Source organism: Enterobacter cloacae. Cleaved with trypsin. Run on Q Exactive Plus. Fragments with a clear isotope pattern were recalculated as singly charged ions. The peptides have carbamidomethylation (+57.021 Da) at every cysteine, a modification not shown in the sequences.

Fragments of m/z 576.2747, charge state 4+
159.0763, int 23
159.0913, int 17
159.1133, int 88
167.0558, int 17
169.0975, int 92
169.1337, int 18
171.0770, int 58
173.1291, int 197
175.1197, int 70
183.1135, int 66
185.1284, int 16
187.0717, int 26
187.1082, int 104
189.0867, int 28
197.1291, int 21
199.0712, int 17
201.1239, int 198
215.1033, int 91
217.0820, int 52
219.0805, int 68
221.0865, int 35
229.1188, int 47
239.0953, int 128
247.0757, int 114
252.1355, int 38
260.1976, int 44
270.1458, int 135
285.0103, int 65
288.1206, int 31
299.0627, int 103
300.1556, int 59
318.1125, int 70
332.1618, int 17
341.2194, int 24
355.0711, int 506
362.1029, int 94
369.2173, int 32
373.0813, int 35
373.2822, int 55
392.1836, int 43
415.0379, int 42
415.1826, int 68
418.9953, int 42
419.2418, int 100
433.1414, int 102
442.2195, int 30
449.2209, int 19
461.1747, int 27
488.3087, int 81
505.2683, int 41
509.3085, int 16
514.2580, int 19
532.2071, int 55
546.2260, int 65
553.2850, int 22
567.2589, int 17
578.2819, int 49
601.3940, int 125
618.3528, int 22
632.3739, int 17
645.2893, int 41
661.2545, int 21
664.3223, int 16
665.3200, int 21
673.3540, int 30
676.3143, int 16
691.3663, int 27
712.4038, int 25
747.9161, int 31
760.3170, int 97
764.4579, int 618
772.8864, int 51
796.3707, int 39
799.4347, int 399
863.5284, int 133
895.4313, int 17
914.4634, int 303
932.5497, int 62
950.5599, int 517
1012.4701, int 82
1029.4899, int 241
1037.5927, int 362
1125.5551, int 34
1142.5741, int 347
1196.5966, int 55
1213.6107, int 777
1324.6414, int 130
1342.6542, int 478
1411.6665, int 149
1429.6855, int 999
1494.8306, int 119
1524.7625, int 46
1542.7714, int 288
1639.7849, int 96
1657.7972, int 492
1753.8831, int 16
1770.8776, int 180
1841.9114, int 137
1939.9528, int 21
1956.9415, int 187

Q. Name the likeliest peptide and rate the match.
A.
#1 VDMDALDLSEALDDSHRPFR, probability 99%

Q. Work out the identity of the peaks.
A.
* 159.0763 = int(DA-28)
* 173.1291 = int(LS-28)
* 175.1197 = y1
* 183.1135 = int(LS-18)
* 185.1284 = int(AL)
* 187.0717 = int(DA)
* 187.1082 = a2
* 189.0867 = int(SE-28)
* 199.0712 = int(SE-18)
* 201.1239 = int(LS)
* 215.1033 = b2
* 217.0820 = int(SE)
* 219.0805 = int(DM-28)
* 229.1188 = int(LD)
* 247.0757 = int(DM)
* 288.1206 = int(SEA)
* 300.1556 = int(DAL)
* 318.1125 = int(MDA)
* 362.1029 = int(DMD)
* 415.1826 = int(DALD)
* 419.2418 = y3
* 433.1414 = int(DMDA)
* 449.2209 = y7-17^2+
* 461.1747 = b4
* 532.2071 = b5
* 645.2893 = b6
* 712.4038 = y5
* 760.3170 = b7
* 799.4347 = y6
* 914.4634 = y7
* 1012.4701 = y8-17
* 1029.4899 = y8
* 1125.5551 = y9-17
* 1142.5741 = y9
* 1213.6107 = y10
* 1324.6414 = y11-18
* 1342.6542 = y11
* 1411.6665 = y12-18
* 1429.6855 = y12
* 1524.7625 = y13-18
* 1542.7714 = y13
* 1639.7849 = y14-18
* 1657.7972 = y14
* 1770.8776 = y15
* 1841.9114 = y16
* 1956.9415 = y17